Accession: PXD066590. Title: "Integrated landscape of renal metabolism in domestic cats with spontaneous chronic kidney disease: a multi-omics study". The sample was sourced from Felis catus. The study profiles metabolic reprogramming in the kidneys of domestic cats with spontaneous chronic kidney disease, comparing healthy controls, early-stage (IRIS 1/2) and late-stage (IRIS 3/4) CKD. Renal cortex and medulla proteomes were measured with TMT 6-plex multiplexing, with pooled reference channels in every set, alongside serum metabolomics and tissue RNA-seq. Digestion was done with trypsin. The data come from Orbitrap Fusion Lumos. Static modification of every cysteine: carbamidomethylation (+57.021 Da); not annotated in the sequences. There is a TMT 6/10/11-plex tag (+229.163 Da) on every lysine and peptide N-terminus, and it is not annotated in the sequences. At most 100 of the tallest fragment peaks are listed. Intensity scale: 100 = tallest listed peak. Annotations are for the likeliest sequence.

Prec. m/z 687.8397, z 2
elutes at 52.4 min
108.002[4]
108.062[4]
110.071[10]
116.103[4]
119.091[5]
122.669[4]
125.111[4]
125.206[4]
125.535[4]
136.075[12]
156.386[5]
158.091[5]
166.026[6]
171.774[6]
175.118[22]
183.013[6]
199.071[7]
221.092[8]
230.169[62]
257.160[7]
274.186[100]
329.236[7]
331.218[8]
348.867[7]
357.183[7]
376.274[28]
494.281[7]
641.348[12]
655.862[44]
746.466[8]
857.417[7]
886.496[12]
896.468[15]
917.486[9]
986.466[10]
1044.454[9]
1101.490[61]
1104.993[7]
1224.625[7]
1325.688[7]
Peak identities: 136.075 is Y immonium | 158.091 is y1-NH3 | 175.118 is y1 | 230.169 is cleaved tag | 257.160 is y2-NH3 | 274.186 is y2 | 331.218 is b1 | 494.281 is b2 | 641.348 is b3 | 857.417 is b5 | 986.466 is b6 | 1044.454 is y8 | 1101.490 is b7
Peptide call: TYFSEEDVR [0.99]
Share of listed intensity explained: 57%
Bonds covered: 7 of 8
Source protein: NLR family member X1 (NLRX1, A0ABI7XRU9)
Protein's organism: Felis catus